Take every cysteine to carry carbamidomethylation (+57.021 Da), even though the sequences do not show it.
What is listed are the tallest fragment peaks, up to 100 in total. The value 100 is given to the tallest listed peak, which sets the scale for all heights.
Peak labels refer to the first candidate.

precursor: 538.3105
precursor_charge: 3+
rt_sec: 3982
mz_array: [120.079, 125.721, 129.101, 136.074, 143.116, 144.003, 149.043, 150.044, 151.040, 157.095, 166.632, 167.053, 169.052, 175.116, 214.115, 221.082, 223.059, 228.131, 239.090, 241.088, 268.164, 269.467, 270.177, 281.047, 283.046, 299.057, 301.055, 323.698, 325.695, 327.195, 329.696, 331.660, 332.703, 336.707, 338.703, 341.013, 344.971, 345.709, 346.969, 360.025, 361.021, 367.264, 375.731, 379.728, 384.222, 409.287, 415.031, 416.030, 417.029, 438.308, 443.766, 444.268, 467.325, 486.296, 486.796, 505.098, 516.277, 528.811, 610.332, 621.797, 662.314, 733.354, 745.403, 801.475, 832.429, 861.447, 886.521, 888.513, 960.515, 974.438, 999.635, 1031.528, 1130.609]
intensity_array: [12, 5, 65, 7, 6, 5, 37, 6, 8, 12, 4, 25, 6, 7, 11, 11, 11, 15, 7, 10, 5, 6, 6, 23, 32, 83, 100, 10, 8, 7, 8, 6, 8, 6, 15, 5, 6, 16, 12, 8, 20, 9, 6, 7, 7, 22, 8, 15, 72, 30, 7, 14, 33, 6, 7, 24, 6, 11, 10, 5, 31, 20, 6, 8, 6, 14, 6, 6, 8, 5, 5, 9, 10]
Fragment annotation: 120.079 Imm-F, 129.101 a2, 157.095 b2, 175.116 y1, 270.177 b3, 331.660 y6++, 384.222 b4, 516.277 y10++, 662.314 y6, 733.354 y7, 861.447 y8, 960.515 y9, 1130.609 y11
Putative peptide: GVLNVVAVKAPGFGER
Assignment confidence: confident, 99%
Theoretical neutral mass: 1611.9097 Da
Bonds covered: 10 of 15
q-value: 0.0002
Measured neutral mass: 1611.910 Da
Order taken from the database: G1-V2, P11-E15

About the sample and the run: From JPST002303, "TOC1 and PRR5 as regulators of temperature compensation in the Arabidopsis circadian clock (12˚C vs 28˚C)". Species: Arabidopsis thaliana. Proteins were digested with trypsin. Fragmentation was carried out by HCD, with Orbitrap Exploris 480 as the instrument.